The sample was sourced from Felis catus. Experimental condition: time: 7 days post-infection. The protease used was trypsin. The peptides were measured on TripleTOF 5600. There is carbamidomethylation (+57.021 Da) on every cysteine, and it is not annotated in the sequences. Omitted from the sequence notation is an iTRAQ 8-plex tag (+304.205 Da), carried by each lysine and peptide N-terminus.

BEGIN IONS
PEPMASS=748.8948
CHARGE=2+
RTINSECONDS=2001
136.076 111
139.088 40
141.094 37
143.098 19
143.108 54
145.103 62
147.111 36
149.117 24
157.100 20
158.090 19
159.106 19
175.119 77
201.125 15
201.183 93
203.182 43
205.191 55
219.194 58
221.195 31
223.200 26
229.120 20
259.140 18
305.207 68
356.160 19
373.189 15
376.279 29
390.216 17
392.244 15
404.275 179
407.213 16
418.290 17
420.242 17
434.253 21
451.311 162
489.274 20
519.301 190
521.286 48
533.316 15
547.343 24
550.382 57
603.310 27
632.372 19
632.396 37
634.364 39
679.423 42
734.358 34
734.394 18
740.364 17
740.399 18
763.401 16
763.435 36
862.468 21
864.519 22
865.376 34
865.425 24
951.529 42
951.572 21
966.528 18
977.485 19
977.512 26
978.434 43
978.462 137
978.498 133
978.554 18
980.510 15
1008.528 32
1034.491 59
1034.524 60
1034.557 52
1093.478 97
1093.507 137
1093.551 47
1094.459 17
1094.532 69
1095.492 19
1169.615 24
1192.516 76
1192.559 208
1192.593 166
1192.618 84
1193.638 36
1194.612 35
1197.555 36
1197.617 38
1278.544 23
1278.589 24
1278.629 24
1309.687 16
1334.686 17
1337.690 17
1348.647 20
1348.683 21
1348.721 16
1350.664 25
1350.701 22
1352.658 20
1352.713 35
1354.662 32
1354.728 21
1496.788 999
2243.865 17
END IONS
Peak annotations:
  158.090 y1-NH3
  175.119 y1
  259.140 y2-NH3
  373.189 y3-NH3
  376.279 a1
  390.216 y3
  404.275 b1
  489.274 y4
  519.301 b2
  603.310 y5
  632.396 b3
  734.358 y6
  763.435 b4
  978.498 y8
  1008.528 b6
  1093.507 y9
  1496.788 precursor
Proposed sequence: VDLMMNVNTR
Posterior probability: 99%
PTMs: only the fixed ones
Bonds covered: 8 of 9
From protein: Hydroxysteroid dehydrogenase-like protein 2 (HSDL2, A0ABI7WWQ2)